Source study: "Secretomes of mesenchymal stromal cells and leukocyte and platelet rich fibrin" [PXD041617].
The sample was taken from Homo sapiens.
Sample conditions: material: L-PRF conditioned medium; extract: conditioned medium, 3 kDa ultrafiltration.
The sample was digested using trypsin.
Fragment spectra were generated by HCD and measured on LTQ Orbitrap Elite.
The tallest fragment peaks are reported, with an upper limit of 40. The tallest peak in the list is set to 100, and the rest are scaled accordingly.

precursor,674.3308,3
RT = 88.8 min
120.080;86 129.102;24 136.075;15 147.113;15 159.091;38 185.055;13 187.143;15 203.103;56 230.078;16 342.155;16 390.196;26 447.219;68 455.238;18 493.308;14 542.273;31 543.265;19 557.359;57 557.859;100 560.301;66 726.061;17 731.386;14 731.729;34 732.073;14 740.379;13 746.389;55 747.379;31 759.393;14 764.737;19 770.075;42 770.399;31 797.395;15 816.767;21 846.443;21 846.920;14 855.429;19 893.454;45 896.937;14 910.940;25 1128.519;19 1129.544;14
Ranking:
- FGHLSPTGTTEFWLGNEK (high, 99%)
Modifications: none; Chemical formula: C93H133N23O28; Calculated monoisotopic mass: 2019.9690 Da; Precursor error: +0.8 ppm; Explained intensity: 50%; Bond coverage: 11 of 17; Source protein: Fibrinogen gamma chain (FGG, P02679); Location: 241-258; Specificity: one end was not made by the enzyme
Peak annotations:
120.080;86(F immonium) 129.102;24(y1-H2O) 136.075;15(unassigned) 147.113;15(y1) 159.091;38(W immonium) 185.055;13(unassigned) 187.143;15(unassigned) 203.103;56(internal TT) 230.078;16(unassigned) 342.155;16(b3) 390.196;26(y3) 447.219;68(y4) 455.238;18(b4) 493.308;14(unassigned) 542.273;31(b5) 543.265;19(unassigned) 557.359;57(unassigned) 557.859;100(unassigned) 560.301;66(y5) 726.061;17(unassigned) 731.386;14(unassigned) 731.729;34(unassigned) 732.073;14(unassigned) 740.379;13(b7) 746.389;55(y6) 747.379;31(unassigned) 759.393;14(unassigned) 764.737;19(unassigned) 770.075;42(unassigned) 770.399;31(unassigned) 797.395;15(b8) 816.767;21(unassigned) 846.443;21(unassigned) 846.920;14(unassigned) 855.429;19(unassigned) 893.454;45(y7) 896.937;14(unassigned) 910.940;25(unassigned) 1128.519;19(b11) 1129.544;14(unassigned)